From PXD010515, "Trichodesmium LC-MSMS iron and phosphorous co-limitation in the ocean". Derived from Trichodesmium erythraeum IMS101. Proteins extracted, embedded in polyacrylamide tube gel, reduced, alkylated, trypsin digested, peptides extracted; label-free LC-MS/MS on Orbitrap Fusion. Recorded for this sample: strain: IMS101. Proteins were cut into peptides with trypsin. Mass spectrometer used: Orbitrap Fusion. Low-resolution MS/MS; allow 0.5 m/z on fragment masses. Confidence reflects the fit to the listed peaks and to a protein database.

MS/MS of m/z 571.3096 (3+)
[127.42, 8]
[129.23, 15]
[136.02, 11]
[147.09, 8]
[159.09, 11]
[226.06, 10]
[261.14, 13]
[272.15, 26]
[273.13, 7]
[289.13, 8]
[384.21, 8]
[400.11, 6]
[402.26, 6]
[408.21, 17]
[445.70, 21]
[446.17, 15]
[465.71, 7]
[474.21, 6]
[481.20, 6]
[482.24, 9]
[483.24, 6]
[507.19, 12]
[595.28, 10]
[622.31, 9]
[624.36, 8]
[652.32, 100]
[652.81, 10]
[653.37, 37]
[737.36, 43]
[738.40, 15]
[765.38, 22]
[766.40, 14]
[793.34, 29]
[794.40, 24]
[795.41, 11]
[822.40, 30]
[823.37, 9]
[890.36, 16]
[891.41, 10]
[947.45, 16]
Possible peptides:
  DRPILGIGPGNDVFNK [0.99]
Molecular formula: C76H122N22O23 | Calculated mass: 1710.9053 Da | Error: +1.0 ppm | Intensity explained: 68% | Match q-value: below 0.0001 | Protein: O-antigen polymerase (Tery_3696, Q10YB8) | Residues: 334-349 | Organism: Trichodesmium erythraeum | Residues whose order the peaks leave open: D1-R2, P3-I4, G10-N11
Interpreted peaks:
[127.42, 8] [unassigned]
[129.23, 15] [unassigned]
[136.02, 11] [unassigned]
[147.09, 8] [y1]
[159.09, 11] [unassigned]
[226.06, 10] [unassigned]
[261.14, 13] [y2]
[272.15, 26] [b2]
[273.13, 7] [unassigned]
[289.13, 8] [unassigned]
[384.21, 8] [unassigned]
[400.11, 6] [unassigned]
[402.26, 6] [unassigned]
[408.21, 17] [y3]
[445.70, 21] [y8 2+]
[446.17, 15] [unassigned]
[465.71, 7] [unassigned]
[474.21, 6] [y9 2+]
[481.20, 6] [unassigned]
[482.24, 9] [b4]
[483.24, 6] [unassigned]
[507.19, 12] [y4]
[595.28, 10] [b5]
[622.31, 9] [y5]
[624.36, 8] [a6]
[652.32, 100] [b6]
[652.81, 10] [b13 2+]
[653.37, 37] [unassigned]
[737.36, 43] [a7]
[738.40, 15] [unassigned]
[765.38, 22] [b7]
[766.40, 14] [b7 iso1]
[793.34, 29] [y7]
[794.40, 24] [unassigned]
[795.41, 11] [unassigned]
[822.40, 30] [b8]
[823.37, 9] [b8 iso1]
[890.36, 16] [y8]
[891.41, 10] [y8 iso1]
[947.45, 16] [y9]